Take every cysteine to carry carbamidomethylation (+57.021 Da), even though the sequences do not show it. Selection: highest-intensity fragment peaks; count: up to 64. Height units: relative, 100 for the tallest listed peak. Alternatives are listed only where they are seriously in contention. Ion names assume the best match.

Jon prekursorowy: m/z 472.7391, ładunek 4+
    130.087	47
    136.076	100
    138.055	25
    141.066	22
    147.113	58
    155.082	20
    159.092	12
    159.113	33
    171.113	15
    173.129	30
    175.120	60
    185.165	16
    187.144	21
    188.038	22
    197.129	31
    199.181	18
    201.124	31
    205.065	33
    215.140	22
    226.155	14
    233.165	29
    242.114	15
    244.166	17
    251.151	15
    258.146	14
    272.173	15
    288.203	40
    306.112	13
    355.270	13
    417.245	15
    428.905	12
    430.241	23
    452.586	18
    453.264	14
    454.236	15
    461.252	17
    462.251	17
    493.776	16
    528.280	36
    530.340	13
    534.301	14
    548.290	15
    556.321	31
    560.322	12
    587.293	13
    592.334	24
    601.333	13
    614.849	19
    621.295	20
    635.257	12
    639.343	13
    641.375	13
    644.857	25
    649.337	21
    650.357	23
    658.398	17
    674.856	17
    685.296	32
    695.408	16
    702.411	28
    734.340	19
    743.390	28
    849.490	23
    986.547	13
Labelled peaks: y1 +K at 147.113, y6 at 702.411, y7 +F at 849.490, y8 +H at 986.547, y8²⁺ at 493.776, y11²⁺ +AEI at 650.357, y13²⁺ +GE at 743.390, y14³⁺ +P at 528.280, b2 +GM[Oxidation] at 205.065, b3 +T at 306.112, y1-NH3 at 130.087, b2-CH4SO at 141.066, b3-CH4SO at 242.114
Hits:
#1 GM[Oxidation]TPGEAEIHFLENAKK (99%)
Modifications: oxidation on M2; Mass error: +4.0 ppm; Explained intensity: 24%; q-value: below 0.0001; Measured neutral mass: 1886.927 Da

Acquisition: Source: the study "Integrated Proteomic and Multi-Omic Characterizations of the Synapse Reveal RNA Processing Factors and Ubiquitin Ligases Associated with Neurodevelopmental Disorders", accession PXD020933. Organisms in this study: Homo sapiens and Mus musculus. Sample conditions: strain: hiPSC-derived induced neurons; material: induced neurons; time: 3 weeks; extract: postsynaptic density fraction. Digestion enzyme: trypsin. Instrument: Q Exactive (fragmentation by HCD).